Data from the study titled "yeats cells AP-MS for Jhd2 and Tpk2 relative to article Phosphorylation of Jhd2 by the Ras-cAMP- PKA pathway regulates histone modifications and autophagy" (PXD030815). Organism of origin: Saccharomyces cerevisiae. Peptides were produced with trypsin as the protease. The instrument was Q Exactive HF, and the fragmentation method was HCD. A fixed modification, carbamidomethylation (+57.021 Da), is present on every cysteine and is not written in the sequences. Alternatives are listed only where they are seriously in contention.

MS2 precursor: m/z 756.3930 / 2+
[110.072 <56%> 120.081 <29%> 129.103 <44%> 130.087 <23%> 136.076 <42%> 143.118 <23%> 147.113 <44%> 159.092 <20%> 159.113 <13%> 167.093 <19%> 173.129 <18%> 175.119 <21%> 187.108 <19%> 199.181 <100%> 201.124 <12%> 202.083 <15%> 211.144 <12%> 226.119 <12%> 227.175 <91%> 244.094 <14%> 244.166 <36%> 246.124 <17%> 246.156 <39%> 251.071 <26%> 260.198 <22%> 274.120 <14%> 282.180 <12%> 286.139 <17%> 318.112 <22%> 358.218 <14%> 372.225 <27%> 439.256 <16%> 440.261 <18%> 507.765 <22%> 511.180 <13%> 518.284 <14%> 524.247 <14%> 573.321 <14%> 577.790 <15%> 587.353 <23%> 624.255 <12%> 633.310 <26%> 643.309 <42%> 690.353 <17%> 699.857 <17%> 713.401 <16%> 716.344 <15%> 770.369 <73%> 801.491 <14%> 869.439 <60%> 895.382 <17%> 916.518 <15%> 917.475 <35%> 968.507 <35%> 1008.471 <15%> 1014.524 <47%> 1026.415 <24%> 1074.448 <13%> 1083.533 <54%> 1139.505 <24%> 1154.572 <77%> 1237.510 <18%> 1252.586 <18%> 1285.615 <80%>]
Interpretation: LLMADVVHDEELK (almost certain)
Chemical formula: C66H110N16O22S; Precursor mass error: +0.9 ppm; Backbone bonds with an ion: 11 of 12; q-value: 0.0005; Protein match: Trehalose synthase complex regulatory subunit TSL1 (TSL1, P38427); Location: 549-561; Protein's organism: Saccharomyces cerevisiae; Precursor neutral mass: 1510.771 Da; Order taken from the database: none
Peaks accounted for: 110.072 [imm H] | 129.103 [y1-H2O] | 130.087 [y1-NH3] | 147.113 [y1] | 199.181 [a2] | 227.175 [b2] | 260.198 [y2] | 286.139 [internal ADV] | 318.112 [internal MAD] | 358.218 [b3] | 511.180 [internal HDEE] | 518.284 [y4] | 577.790 [y10++] | 633.310 [y5] | 643.309 [y11++] | 699.857 [y12++] | 770.369 [y6] | 869.439 [y7] | 968.507 [y8] | 1083.533 [y9] | 1154.572 [y10] | 1252.586 [b11] | 1285.615 [y11]